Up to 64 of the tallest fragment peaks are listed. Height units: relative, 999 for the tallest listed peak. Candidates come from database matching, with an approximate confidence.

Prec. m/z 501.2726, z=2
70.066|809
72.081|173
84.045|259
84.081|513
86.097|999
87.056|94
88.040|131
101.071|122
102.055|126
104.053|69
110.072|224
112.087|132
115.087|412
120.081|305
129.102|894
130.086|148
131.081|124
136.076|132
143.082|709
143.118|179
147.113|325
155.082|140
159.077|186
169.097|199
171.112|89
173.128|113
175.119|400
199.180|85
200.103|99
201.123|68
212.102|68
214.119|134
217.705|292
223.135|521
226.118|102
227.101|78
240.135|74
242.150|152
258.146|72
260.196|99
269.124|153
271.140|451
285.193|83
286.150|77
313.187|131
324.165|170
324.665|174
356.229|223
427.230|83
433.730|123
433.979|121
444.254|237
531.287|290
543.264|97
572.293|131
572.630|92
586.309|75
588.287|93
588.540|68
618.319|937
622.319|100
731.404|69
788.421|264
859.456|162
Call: AAAGISSPATR (prob. 99%)
Modified residues: none; Calculated mass: 1000.5302 Da; Bond coverage: 7 of 10; From protein: Myosin IXb (Myo9b, A0A8V5KX73); Organism: Mus musculus; Order taken from the database: P8-T10
Assigned peaks: 70.066 [imm(P)], 86.097 [imm(L/I)], 112.087 [imm(R-NH3)], 115.087 [a2], 143.082 [b2], 143.118 [int(GI-CO)], 169.097 [int(PA)], 171.112 [int(GI)], 173.128 [int(IS-CO)], 175.119 [y1], 200.103 [int(AAG)], 201.123 [int(IS)], 214.119 [b3], 240.135 [int(GIS-H2O)], 242.150 [int(AGI)], 258.146 [int(GIS)], 271.140 [b4], 313.187 [int(AAGI)], 427.230 [y4-NH3], 444.254 [y4], 531.287 [y5], 618.319 [y6], 731.404 [y7], 788.421 [y8], 859.456 [y9]

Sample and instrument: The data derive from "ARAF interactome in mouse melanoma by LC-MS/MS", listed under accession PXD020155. The sample was taken from Mus musculus. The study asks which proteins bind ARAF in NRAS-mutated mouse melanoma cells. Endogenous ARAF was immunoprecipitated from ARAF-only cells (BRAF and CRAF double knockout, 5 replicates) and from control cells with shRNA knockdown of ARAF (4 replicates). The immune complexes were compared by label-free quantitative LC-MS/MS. Experimental condition: strain: NRAS-mutated mouse melanoma cells; material: cultured melanoma cells; medium: HAM F-12 with 10% fetal bovine serum; extract: anti-ARAF immunoprecipitation, on-bead tryptic digest. Digestion was done with trypsin. Instrument = Q Exactive HF-X; fragmentation = HCD.